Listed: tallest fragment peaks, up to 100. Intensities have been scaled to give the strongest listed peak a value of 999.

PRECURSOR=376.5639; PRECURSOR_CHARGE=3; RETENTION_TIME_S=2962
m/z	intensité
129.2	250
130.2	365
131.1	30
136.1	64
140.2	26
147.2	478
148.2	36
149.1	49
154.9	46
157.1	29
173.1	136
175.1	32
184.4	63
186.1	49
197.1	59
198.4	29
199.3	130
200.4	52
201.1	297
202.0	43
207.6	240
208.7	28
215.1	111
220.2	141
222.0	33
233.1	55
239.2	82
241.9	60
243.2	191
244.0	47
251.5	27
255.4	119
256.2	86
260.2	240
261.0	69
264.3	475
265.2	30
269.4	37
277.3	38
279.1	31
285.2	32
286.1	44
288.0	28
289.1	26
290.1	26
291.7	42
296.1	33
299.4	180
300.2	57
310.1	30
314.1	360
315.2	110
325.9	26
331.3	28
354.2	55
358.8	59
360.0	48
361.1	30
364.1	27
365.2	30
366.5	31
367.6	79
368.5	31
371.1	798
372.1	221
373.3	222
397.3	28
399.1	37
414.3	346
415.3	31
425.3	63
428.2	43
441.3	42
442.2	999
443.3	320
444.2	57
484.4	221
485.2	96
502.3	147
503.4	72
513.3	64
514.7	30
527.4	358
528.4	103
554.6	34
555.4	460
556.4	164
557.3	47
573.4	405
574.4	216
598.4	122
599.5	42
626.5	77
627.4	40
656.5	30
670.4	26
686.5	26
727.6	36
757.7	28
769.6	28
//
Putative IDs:
- VRDALAELIK [almost certain]
Mods: none
Cleavages seen: 7 of 9
Order not fixed by the main ion series: V1-D3
Assigned peaks: 147.2 y1, 260.2 y2, 373.3 y3, 502.3 y4, 573.4 y5, 686.5 y6, 371.1 b3, 442.2 b4, 555.4 b5, 314.1 b6²⁺, 243.2 y2-NH3, 484.4 y4-H2O, 239.2 b2-NH3, 372.1 b3+i, 443.3 b4+i, 485.2 y4-H2O+i, 556.4 b5+i

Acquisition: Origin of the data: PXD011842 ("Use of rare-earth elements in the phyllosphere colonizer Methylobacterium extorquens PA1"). Sample source (organism): Methylorubrum extorquens PA1. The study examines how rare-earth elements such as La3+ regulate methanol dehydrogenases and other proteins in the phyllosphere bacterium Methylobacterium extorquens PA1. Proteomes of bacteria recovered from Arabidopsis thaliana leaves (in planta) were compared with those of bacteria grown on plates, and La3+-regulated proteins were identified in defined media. Sample details: strain: PA1; material: bacterial cells; setting: in planta (Arabidopsis thaliana phyllosphere). The digest was prepared with trypsin. The fragmentation method was HCD, and the measurements were made on Orbitrap Fusion. Expect fragment mass errors of up to 0.5 m/z.